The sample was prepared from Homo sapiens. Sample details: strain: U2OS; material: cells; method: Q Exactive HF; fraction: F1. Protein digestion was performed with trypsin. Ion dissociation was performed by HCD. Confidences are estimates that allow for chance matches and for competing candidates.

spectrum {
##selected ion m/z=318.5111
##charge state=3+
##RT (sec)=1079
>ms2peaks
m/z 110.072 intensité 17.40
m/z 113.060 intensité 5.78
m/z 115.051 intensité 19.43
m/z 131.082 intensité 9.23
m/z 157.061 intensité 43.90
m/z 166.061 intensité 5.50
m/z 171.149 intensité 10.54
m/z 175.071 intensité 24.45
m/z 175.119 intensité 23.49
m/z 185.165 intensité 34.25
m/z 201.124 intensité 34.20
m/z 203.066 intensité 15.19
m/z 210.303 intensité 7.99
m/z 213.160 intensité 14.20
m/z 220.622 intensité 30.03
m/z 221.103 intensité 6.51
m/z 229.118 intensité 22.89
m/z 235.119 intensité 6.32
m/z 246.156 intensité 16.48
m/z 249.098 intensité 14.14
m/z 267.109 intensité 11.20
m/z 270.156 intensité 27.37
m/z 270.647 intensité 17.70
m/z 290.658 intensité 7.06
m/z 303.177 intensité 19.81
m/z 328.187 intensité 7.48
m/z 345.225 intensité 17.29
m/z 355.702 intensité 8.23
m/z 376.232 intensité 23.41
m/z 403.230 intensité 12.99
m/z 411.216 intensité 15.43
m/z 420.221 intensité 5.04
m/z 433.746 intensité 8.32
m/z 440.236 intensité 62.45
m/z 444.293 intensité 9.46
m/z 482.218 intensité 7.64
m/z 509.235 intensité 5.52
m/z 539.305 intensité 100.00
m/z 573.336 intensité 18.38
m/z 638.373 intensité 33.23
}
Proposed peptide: SDLVVHQR (70%) / SN(deam)LVVHQR (20%)
More than one peptide fits the precursor and some of the fragments.
Precursor neutral mass: 952.511 Da
Peaks accounted for (best match): 110.072 imm H; 175.071 a2; 175.119 y1; 185.165 LV-CO internal; 201.124 DL-CO internal; 203.066 b2; 213.160 LV internal; 220.622 y3++; 229.118 DL internal; 270.156 y4++; 303.177 y2; 328.187 DLV internal; 376.232 y6++; 433.746 y7++; 440.236 y3; 539.305 y4; 638.373 y5